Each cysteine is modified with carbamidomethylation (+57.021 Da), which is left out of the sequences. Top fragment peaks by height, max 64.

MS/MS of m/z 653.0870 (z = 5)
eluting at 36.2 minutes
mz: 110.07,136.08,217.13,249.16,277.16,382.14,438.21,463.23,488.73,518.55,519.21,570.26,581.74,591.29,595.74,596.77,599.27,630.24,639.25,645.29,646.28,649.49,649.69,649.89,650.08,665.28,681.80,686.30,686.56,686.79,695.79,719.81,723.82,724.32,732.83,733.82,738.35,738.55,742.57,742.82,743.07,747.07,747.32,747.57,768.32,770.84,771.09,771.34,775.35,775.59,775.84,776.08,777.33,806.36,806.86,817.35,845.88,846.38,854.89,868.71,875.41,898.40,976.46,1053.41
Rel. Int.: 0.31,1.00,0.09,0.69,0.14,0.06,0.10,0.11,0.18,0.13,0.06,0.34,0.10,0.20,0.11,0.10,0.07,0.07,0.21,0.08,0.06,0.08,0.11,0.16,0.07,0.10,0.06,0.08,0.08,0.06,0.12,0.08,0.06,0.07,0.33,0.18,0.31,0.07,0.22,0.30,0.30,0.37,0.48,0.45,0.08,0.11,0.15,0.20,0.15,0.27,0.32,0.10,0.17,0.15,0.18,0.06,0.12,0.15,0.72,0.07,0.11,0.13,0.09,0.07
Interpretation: YLDEHHYENQHSPFGTNSETHFQSNSR
Posterior probability: 99%
Mods: none; Molecular formula: C140H193N43O49; Calculated monoisotopic mass: 3260.3932 Da; Precursor error: +1.6 ppm; Backbone bonds with an ion: 13 of 26; Species: Homo sapiens; Order not shown by the fragments: Y1-L2, D3-H5, H6-Q10, G15-N17, S18-E19, S24-R27
Fragment ions: 136.08 [immonium Y] | 854.89 [y15 2+] | 249.16 [a2] | 570.26 [y15 3+] | 732.83 [y13 2+] | 738.35 [y6] | 110.07 [immonium H] | 591.29 [y5] | 806.86 [y14 2+ isotope] | 488.73 [y8 2+] | 777.33 [b12 2+] | 649.89 [p-NH3 5+ isotope] | 806.36 [y14 2+] | 846.38 [y15-NH3 2+] | 277.16 [b2] | 518.55 [b12 3+] | 898.40 [y16 2+] | 845.88 [y15-H2O 2+] | 463.23 [y4] | 875.41 [y7] | 649.69 [p-NH3 5+] | 596.77 [y10 2+] | 438.21 [y7 2+] | 665.28 [b10 2+] | 976.46 [y8] | 768.32 [b12-H2O 2+] | 649.49 [p-H2O 5+] | 724.32 [y13-NH3 2+] | 650.08 [p-NH3 5+ 2nd isotope] | 599.27 [y16 3+] | 868.71 [y22 3+] | 382.14 [int. DEH] | 723.82 [y13-H2O 2+]

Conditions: Species sampled: Homo sapiens. Digestion was done with trypsin. For these spectra the fragmentation method was HCD.